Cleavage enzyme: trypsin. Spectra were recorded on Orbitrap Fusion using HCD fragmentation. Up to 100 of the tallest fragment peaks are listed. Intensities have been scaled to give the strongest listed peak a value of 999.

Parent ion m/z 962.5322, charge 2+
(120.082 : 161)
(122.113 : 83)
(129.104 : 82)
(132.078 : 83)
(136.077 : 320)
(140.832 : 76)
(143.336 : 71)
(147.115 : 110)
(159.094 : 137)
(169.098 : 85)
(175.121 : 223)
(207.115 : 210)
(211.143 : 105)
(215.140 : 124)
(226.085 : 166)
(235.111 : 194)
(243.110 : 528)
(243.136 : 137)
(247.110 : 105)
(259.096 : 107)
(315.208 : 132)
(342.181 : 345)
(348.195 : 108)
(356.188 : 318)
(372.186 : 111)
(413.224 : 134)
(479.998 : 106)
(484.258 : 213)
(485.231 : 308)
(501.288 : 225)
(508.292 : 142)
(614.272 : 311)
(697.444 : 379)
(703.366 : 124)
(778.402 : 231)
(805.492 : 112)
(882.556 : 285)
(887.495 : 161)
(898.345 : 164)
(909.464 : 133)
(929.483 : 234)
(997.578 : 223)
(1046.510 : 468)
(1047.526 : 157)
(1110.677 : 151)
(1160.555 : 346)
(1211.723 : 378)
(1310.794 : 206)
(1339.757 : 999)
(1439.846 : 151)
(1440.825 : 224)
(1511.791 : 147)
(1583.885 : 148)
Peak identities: 175.121 [y1], 226.085 [b2-NH3], 243.110 [b2], 342.181 [b3], 413.224 [b4], 484.258 [b5], 501.288 [y4], 703.366 [y6], 887.495 [y8], 1339.757 [y12]
Sequences that fit:
1. NQVAATPILEALAMPQTR, probability 0.90
Elemental formula: C83H142N24O26S; Error: +13.0 ppm; Bond coverage: 9 of 17; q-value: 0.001; Neutral mass: 1923.050 Da; Order not shown by the fragments: N1-Q2, P7-E10, A11-L12, A13-M14, P15-T17